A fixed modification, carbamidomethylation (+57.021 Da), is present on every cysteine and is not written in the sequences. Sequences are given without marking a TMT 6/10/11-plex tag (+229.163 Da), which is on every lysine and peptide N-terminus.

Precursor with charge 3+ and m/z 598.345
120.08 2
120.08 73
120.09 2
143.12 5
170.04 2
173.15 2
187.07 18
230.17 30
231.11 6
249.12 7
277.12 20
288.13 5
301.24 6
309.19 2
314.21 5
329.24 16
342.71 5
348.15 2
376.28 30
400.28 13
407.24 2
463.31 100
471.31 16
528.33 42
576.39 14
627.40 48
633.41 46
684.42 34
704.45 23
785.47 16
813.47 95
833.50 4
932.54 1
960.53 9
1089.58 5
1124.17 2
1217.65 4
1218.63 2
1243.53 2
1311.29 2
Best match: VAAGVGEFEAGISK (confidence 0.99)
PTMs: only the fixed ones | Molecular formula: C75[13C]8H135N17[15N]2O24 | Theoretical neutral mass: 1792.0136 Da | Bond coverage: 13 of 13 | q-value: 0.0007 | Peptide ends: one end was not made by the enzyme
Peak identities: 120.08 is F immonium; 187.07 is int. GE; 230.17 is whole tag; 249.12 is int. EF-CO; 277.12 is int. EF; 301.24 is a1+; 329.24 is b1+; 348.15 is int. FEA; 376.28 is y1+; 400.28 is b2+; 463.31 is y2+; 471.31 is b3+; 528.33 is b4+; 576.39 is y3+; 627.40 is b5+; 633.41 is y4+; 684.42 is b6+; 704.45 is y5+; 785.47 is a7+; 813.47 is b7+; 833.50 is y6+; 932.54 is a8+; 960.53 is b8+; 1089.58 is b9+; 1217.65 is b11+

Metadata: Species: Homo sapiens. Enzyme used for proteolysis: trypsin. Spectra were recorded on Q Exactive using HCD fragmentation.